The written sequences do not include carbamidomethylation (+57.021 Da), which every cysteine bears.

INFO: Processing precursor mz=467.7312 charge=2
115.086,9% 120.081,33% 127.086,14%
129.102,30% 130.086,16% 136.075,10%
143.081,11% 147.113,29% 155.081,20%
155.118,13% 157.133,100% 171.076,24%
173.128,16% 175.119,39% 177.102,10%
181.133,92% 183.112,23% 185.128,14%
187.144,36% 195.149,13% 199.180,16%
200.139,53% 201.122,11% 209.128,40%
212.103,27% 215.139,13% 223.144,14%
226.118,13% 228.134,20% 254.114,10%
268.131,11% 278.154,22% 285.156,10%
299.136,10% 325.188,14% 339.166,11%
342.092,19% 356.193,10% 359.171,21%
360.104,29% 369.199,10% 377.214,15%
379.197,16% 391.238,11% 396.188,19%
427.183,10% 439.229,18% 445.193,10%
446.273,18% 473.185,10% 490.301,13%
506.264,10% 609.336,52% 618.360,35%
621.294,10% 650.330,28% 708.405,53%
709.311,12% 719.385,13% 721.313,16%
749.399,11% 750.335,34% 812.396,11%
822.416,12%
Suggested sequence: AIEDDLMK 99%
Matched intensity: 20%
Cleavages seen: 6 of 7
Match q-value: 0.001
From protein: Filamin A-interacting protein 1-like (Filip1l, Q6P6L0)
Ions assigned: y1-H2O+ at 129.102, y1-NH3+ at 130.086, y1+ at 147.113, a2+ at 157.133, b2+ at 185.128, y2+ at 278.154, y3+ at 391.238, y4+ at 506.264, y5+ at 621.294, y6+ at 750.335
Looks chimeric with: VTKPGGLVCLTTR/3 at m/z 467.93, with y1+ at 175.119, b2+ at 201.122, y3+ at 377.214, y4+ at 490.301, y5+ at 650.330, y6+ at 749.399

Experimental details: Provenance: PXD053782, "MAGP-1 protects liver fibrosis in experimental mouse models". The sample comes from Mus musculus. Sample conditions: material: liver extracellular matrix scaffold; genotype: wild type (Mfap2+/+ littermate); treatment: carbon tetrachloride (CCl4) injection; time: 8 weeks of CCl4; extract: decellularized insoluble matrix, in-solution digest. Cleaved with trypsin. These are HCD spectra acquired on LTQ Orbitrap Elite.